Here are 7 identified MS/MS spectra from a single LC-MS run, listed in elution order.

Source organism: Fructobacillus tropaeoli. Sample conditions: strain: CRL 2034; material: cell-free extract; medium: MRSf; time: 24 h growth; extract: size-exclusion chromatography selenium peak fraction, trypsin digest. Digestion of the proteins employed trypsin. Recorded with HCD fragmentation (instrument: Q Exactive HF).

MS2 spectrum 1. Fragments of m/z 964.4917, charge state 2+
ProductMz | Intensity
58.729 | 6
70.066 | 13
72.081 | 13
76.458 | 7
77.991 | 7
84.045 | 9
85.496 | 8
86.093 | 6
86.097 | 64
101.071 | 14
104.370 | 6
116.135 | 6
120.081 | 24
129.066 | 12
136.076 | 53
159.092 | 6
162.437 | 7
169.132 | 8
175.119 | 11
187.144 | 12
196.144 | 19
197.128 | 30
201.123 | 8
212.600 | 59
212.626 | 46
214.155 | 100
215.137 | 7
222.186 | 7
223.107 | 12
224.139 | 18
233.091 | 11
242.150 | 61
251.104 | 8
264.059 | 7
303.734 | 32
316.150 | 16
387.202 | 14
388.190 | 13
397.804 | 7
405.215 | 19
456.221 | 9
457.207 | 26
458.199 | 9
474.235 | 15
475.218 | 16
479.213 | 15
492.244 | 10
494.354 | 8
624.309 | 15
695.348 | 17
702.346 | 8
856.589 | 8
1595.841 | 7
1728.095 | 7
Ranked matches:
- QIYSIDISALEAGTQYR, probability 0.90
Modifications: none | Explained intensity: 56% | Bonds covered: 6 of 16 | Species: Fructobacillus tropaeoli | Order not fixed by the main ion series: Q1-I2, I5-E11, G13-Y16
Marked peaks: 84.05 = imm E-H2O, 86.10 = imm L/I, 101.07 = a1, 129.07 = internal AG, 136.08 = imm Y, 175.12 = y1, 201.12 = internal SI, 214.16 = a2, 223.11 = internal YS-CO, 224.14 = b2-H2O, 233.09 = internal YS-H2O, 242.15 = b2, 251.10 = internal YS, 316.15 = internal SID, 387.20 = b3-H2O, 388.19 = b3-NH3, 405.22 = b3, 474.24 = b4-H2O, 475.22 = b4-NH3, 479.21 = internal YSID, 492.24 = b4, 624.31 = y5, 695.35 = y6, 702.35 = b6-H2O

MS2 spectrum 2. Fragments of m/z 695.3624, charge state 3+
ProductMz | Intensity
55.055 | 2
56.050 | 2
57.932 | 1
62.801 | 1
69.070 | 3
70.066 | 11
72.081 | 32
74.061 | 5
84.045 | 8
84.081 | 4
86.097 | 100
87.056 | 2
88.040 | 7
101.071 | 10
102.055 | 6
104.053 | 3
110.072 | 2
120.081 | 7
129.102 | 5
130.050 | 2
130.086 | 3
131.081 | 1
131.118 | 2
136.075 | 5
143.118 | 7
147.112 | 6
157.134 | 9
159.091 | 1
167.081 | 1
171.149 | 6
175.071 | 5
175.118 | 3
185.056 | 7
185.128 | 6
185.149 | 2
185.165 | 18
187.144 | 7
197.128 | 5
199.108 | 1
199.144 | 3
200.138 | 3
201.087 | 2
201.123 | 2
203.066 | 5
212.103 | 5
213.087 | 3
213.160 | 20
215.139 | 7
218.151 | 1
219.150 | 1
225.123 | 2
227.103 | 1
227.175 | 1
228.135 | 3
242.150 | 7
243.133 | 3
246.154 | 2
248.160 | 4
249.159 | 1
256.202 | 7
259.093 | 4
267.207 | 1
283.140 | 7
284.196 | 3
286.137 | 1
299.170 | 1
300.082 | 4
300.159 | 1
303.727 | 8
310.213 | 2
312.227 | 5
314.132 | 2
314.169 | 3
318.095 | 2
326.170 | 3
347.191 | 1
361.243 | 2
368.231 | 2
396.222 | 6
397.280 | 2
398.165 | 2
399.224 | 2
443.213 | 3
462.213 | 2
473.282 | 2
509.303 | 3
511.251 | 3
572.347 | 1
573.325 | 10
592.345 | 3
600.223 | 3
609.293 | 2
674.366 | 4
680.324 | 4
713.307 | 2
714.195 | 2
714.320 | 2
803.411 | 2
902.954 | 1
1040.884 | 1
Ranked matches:
- DSDPNALITIQLETPDLTK, probability 0.99
Modifications: none | Explained intensity: 48% | Bonds covered: 10 of 18 | Species: Fructobacillus tropaeoli | Order not fixed by the main ion series: D1-S2, P4-A6, I8-L12, P15-D16
Marked peaks: 70.07 = imm P, 74.06 = y1^2, 84.05 = imm E-H2O, 84.08 = imm K-NH3, 86.10 = imm L/I, 87.06 = imm N, 88.04 = a1, 101.07 = imm Q, 102.06 = imm E, 129.10 = y1-H2O, 130.09 = y1-NH3, 147.11 = y1, 175.07 = a2, 185.06 = b2-H2O, 203.07 = b2, 248.16 = y2, 283.14 = internal PNA, 299.17 = internal NAL, 300.08 = b3-H2O, 314.13 = internal TPD, 318.10 = b3, 326.17 = internal PDL, 361.24 = y3, 396.22 = internal PNAL, 398.17 = internal DPNA, 509.30 = internal PNALI, 573.33 = y5, 600.22 = b6, 674.37 = y6, 713.31 = b7, 803.41 = y7

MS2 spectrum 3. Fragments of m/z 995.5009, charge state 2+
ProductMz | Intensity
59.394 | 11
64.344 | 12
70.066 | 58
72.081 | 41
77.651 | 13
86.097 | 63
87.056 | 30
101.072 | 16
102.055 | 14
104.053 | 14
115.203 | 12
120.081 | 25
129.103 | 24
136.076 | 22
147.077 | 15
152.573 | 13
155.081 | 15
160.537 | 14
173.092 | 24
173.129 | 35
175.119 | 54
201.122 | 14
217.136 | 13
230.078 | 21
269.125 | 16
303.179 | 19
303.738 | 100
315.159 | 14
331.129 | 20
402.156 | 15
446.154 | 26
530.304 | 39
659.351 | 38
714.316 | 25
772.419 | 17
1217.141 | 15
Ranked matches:
- ATNDDTMATLALIENLQR, probability 0.90
Modifications: none | Explained intensity: 44% | Bonds covered: 7 of 17 | Species: Fructobacillus tropaeoli | Order not fixed by the main ion series: A1-T2, N3-D4, D5-L12, N15-L16
Marked peaks: 86.10 = imm L/I, 87.06 = imm N, 101.07 = imm Q, 102.06 = imm E, 104.05 = imm M, 155.08 = b2-H2O, 173.09 = b2, 175.12 = y1, 269.13 = b3-H2O, 303.18 = y2, 402.16 = b4, 446.15 = internal TNDD, 530.30 = y4, 659.35 = y5, 772.42 = y6

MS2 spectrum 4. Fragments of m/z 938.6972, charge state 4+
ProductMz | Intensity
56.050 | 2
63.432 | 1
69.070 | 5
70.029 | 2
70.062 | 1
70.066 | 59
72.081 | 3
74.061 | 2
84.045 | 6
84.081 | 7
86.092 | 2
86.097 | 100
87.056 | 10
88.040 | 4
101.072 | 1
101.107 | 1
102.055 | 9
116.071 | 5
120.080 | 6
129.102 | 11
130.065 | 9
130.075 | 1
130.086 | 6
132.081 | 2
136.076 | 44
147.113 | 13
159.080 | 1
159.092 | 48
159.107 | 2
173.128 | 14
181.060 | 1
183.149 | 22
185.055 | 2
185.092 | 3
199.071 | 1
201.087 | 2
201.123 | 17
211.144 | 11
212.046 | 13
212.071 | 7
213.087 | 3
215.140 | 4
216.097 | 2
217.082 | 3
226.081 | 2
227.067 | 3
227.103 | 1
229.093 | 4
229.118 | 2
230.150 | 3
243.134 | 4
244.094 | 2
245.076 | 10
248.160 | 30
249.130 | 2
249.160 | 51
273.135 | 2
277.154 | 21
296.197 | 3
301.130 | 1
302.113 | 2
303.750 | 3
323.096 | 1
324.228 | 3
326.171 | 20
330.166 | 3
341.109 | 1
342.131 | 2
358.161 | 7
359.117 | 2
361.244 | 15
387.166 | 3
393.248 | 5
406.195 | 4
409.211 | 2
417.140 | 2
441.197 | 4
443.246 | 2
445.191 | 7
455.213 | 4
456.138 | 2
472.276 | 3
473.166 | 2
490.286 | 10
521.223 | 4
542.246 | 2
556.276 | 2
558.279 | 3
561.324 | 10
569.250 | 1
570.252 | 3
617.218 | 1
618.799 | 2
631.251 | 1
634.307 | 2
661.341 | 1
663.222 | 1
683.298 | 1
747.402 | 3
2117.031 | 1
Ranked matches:
- YLEDLADRYPIISIEDPIDENNWDDWAEITK, probability 0.90
Modifications: none | Explained intensity: 87% | Bonds covered: 11 of 30 | Species: Fructobacillus tropaeoli | Order not fixed by the main ion series: Y1-L2, A6-P10, I11-D25
Marked peaks: 70.07 = imm P, 74.06 = y1^2, 84.05 = imm E-H2O, 84.08 = imm K-NH3, 86.10 = imm L/I, 87.06 = imm N, 88.04 = imm D, 101.11 = imm K, 102.06 = imm E, 116.07 = y2-NH3^2, 129.10 = y1-H2O, 130.09 = y1-NH3, 136.08 = imm Y, 147.11 = y1, 159.09 = imm W, 173.13 = internal IS-CO, 183.15 = internal PI-CO, 185.09 = internal DP-CO, 201.09 = internal AE, 201.12 = internal IS, 211.14 = internal PI, 213.09 = internal DP, 215.14 = internal IT, 216.10 = internal EN-CO, 217.08 = internal ED-CO, 226.08 = internal EN-H2O, 227.07 = internal ED-H2O, 229.09 = internal NN, 229.12 = internal DL, 230.15 = y2-H2O, 243.13 = internal LE, 244.09 = internal EN, 245.08 = internal ED, 248.16 = y2, 249.16 = a2, 273.14 = internal NW-CO, 277.15 = b2, 301.13 = internal NW, 302.11 = internal WD, 324.23 = internal PII, 326.17 = internal DPI, 330.17 = internal SIE, 341.11 = internal DEN-H2O, 342.13 = internal EDP, 358.16 = internal LED, 359.12 = internal DEN, 361.24 = y3, 387.17 = internal WAE, 406.20 = b3, 417.14 = internal WDD, 441.20 = internal DPID, 443.25 = internal ISIE, 445.19 = internal SIED, 455.21 = internal IEDP, 472.28 = y4-H2O, 473.17 = internal DENN, 490.29 = y4, 521.22 = b4, 561.32 = y5, 618.80 = b10^2, 634.31 = b5, 683.30 = internal PIDENN, 747.40 = y6

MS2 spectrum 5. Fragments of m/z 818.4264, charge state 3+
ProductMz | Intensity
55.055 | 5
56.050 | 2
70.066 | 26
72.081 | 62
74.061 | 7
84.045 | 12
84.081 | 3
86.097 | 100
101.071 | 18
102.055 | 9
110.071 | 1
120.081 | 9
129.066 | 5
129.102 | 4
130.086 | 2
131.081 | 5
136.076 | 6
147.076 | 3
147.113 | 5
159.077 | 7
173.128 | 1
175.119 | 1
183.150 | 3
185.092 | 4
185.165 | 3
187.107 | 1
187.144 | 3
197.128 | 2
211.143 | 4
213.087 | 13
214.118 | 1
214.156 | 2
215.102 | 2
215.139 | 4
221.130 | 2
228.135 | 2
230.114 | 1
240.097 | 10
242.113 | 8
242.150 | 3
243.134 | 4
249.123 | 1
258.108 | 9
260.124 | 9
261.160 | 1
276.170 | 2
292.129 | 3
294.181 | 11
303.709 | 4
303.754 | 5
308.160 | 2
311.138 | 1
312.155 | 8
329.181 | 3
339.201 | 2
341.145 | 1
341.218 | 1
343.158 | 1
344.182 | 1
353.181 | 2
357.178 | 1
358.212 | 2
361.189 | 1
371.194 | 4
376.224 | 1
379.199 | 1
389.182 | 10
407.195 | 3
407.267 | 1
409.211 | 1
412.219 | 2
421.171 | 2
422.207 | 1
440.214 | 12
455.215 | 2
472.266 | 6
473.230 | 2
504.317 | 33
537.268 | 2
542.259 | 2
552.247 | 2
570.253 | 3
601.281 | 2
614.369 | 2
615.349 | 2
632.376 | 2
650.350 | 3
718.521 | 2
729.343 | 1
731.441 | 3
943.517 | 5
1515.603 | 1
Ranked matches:
- SATFYQETLEQLVPDVQPIFK, probability 0.99
Modifications: none | Explained intensity: 90% | Bonds covered: 11 of 20 | Species: Fructobacillus tropaeoli | Order not fixed by the main ion series: S1-A2, Q6-V13, P14-D15
Marked peaks: 70.07 = imm P, 72.08 = imm V, 74.06 = y1^2, 84.05 = imm E-H2O, 84.08 = imm K-NH3, 86.10 = imm L/I, 101.07 = imm Q, 102.06 = imm E, 120.08 = imm F, 129.10 = y1-H2O, 130.09 = y1-NH3, 131.08 = a2, 136.08 = imm Y, 147.11 = y1, 159.08 = b2, 183.15 = internal PI-CO, 185.09 = internal PD-CO, 187.11 = internal DV-CO, 187.14 = internal TL-CO, 197.13 = internal VP, 211.14 = internal PI, 213.09 = internal PD, 214.16 = internal QL-CO, 215.10 = internal DV, 215.14 = internal TL, 221.13 = internal TF-CO, 228.14 = internal VQ, 230.11 = internal QE-CO, 240.10 = internal QE-H2O, 242.11 = b3-H2O, 242.15 = internal QL, 243.13 = internal LE, 249.12 = internal TF, 258.11 = internal QE, 260.12 = b3, 261.16 = internal IF, 276.17 = y2-H2O, 292.13 = internal YQ, 294.18 = y2, 311.14 = internal FY, 312.16 = internal VPD, 339.20 = internal QPI, 341.22 = internal QLV, 343.16 = internal DVQ, 344.18 = internal ETL, 353.18 = internal LEQ-H2O, 358.21 = internal PIF, 371.19 = internal LEQ, 379.20 = a4, 389.18 = b4-H2O, 407.20 = b4, 407.27 = y3, 421.17 = internal YQE, 440.21 = internal PDVQ, 472.27 = y8^2, 504.32 = y4, 537.27 = internal PDVQP, 542.26 = a5, 552.25 = b5-H2O, 570.25 = b5, 615.35 = y5-NH3, 632.38 = y5, 650.35 = internal PDVQPI, 731.44 = y6, 943.52 = y8

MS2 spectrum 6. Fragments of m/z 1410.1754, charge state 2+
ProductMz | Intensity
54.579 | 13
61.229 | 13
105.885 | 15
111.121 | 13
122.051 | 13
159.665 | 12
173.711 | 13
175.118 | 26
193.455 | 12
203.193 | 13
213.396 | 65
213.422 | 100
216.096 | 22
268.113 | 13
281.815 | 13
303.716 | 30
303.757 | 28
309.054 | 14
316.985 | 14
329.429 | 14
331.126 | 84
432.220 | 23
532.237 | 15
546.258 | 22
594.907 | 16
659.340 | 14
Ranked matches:
- SQDVFFGDFPLMTEQGTFIINGAER, probability 0.90
Modifications: none | Explained intensity: 30% | Bonds covered: 6 of 24 | Species: Fructobacillus tropaeoli | Order not fixed by the main ion series: S1-Q2, V4-I19, G22-E24
Marked peaks: 175.12 = y1, 216.10 = b2, 331.13 = b3, 432.22 = y4, 546.26 = y5, 659.34 = y6

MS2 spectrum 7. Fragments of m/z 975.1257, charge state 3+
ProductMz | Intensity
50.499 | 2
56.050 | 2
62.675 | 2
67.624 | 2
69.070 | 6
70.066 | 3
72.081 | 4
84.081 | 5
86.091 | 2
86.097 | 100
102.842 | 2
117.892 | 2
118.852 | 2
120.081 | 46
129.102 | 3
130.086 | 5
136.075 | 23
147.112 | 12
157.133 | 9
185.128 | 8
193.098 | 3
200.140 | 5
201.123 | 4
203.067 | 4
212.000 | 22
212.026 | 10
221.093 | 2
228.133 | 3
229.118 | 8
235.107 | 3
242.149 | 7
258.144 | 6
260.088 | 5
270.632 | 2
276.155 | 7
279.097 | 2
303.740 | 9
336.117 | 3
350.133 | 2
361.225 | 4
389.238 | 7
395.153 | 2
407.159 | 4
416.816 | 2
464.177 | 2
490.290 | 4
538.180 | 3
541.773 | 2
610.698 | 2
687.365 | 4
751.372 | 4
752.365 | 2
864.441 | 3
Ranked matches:
- ALGFGSDSDIIDIFSDGYDALNM(+15.99)TLEK, probability 0.90
Modifications: oxidation on M23 | Explained intensity: 76% | Bonds covered: 8 of 26 | Species: Fructobacillus tropaeoli | Order not fixed by the main ion series: A1-L2, F4-A20, N22-M23
Marked peaks: 84.08 = imm K-NH3, 86.10 = imm L/I, 120.08 = imm F, 129.10 = y1-H2O, 130.09 = y1-NH3, 136.08 = imm Y, 147.11 = y1, 157.13 = a2, 185.13 = b2, 193.10 = internal GY-CO, 200.14 = internal LN-CO, 201.12 = internal DI-CO, 203.07 = internal SD, 221.09 = internal GY, 228.13 = internal LN, 229.12 = internal DI, 235.11 = internal FS, 242.15 = b3, 258.14 = y2-H2O, 260.09 = internal GSD, 276.16 = y2, 279.10 = internal YD, 336.12 = internal DGY, 350.13 = internal FSD, 389.24 = y3, 490.29 = y4, 687.37 = y6-CH4SO, 751.37 = y6, 864.44 = y7